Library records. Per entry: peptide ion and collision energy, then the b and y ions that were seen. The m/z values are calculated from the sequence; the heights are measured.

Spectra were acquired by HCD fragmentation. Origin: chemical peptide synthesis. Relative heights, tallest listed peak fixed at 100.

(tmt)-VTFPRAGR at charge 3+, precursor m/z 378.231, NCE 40
m=175.12 i=43 (y1)
m=232.14 i=13 (y2)
m=278.67 i=16 (y5 2+)
m=303.18 i=44 (y3)
m=329.24 i=100 (b1)
m=352.20 i=9 (y6 2+)
m=402.73 i=15 (y7 2+)
m=415.76 i=3 (b5 2+)
m=430.29 i=96 (b2)
m=459.28 i=7 (y4)
m=556.33 i=7 (y5)
m=577.35 i=14 (b3)
m=703.40 i=2 (y6)
m=804.45 i=5 (y7)

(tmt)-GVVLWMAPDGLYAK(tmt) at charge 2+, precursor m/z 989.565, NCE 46
m=287.19 i=58 (b1)
m=376.28 i=21 (y1)
m=386.26 i=100 (b2)
m=447.31 i=15 (y2)
m=485.33 i=88 (b3)
m=598.41 i=56 (b4)
m=610.38 i=11 (y3)
m=723.46 i=2 (y4)
m=780.48 i=8 (y5)
m=784.49 i=13 (b5)
m=895.51 i=1 (y6)
m=915.53 i=4 (b6)
m=986.57 i=1 (b7)
m=992.56 i=3 (y7)
m=1063.60 i=1 (y8)

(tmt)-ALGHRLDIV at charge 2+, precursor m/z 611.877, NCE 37
m=231.17 i=3 (y2)
m=301.21 i=17 (b1)
m=304.69 i=4 (b4 2+)
m=382.74 i=15 (b5 2+)
m=414.29 i=7 (b2)
m=439.28 i=4 (b6 2+)
m=471.31 i=12 (b3)
m=496.80 i=100 (b7 2+)
m=553.34 i=9 (b8 2+)
m=608.37 i=9 (b4)
m=615.38 i=2 (y5)
m=752.44 i=2 (y6)
m=809.46 i=7 (y7)
m=922.55 i=7 (y8)

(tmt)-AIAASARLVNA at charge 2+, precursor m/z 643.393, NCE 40
m=204.10 i=7 (y2)
m=301.21 i=44 (b1)
m=303.17 i=1 (y3)
m=414.29 i=21 (b2)
m=416.25 i=1 (y4)
m=435.77 i=18 (b7 2+)
m=485.33 i=18 (b3)
m=492.31 i=4 (b8 2+)
m=541.85 i=5 (b9 2+)
m=556.37 i=21 (b4)
m=572.35 i=4 (y5)
m=598.87 i=5 (b10 2+)
m=643.39 i=100 (y6)
m=714.43 i=7 (b6)
m=730.42 i=5 (y7)
m=801.46 i=9 (y8)
m=870.54 i=1 (b7)
m=872.49 i=14 (y9)
m=985.58 i=14 (y10)

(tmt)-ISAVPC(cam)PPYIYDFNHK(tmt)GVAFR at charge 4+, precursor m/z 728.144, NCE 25
m=175.12 i=1 (y1)
m=501.32 i=9 (b3)
m=600.39 i=75 (b4)
m=652.68 i=2 (y14 3+)
m=652.87 i=2 (y9 2+)
m=685.03 i=100 (y15 3+)
m=710.39 i=4 (y10 2+)
m=770.73 i=24 (y17 3+)
m=791.92 i=11 (y11 2+)
m=848.46 i=12 (y12 2+)
m=857.48 i=47 (b6)
m=929.99 i=7 (y13 2+)
m=978.52 i=38 (y14 2+)
m=1027.05 i=63 (y15 2+)
m=1107.06 i=4 (y16 2+)
m=1155.59 i=5 (y17 2+)

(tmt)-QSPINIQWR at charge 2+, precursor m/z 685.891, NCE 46
m=175.12 i=100 (y1)
m=358.23 i=78 (b1)
m=361.20 i=20 (y2)
m=445.26 i=98 (b2)
m=489.26 i=11 (y3)
m=507.28 i=2 (y8 2+)
m=542.31 i=7 (b3)
m=602.34 i=7 (y4)
m=655.40 i=35 (b4)
m=716.38 i=9 (y5)
m=769.44 i=64 (b5)
m=829.47 i=4 (y6)
m=882.52 i=5 (b6)
m=926.52 i=12 (y7)
m=1013.55 i=8 (y8)

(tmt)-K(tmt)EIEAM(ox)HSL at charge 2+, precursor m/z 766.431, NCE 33
m=110.07 i=30 (immonium H)
m=219.13 i=4 (y2)
m=356.19 i=50 (y3)
m=479.80 i=13 (b4 2+)
m=503.23 i=8 (y4)
m=515.32 i=24 (b5 2+)
m=574.27 i=10 (y5)
m=587.43 i=6 (b1)
m=588.84 i=68 (b6 2+)
m=657.37 i=100 (b7 2+)
m=700.88 i=83 (b8 2+)
m=703.31 i=4 (y6)
m=716.47 i=16 (b2)
m=829.55 i=7 (b3)
m=958.60 i=28 (b4)
m=1029.63 i=24 (b5)
m=1176.67 i=32 (b6)
m=1313.73 i=3 (b7)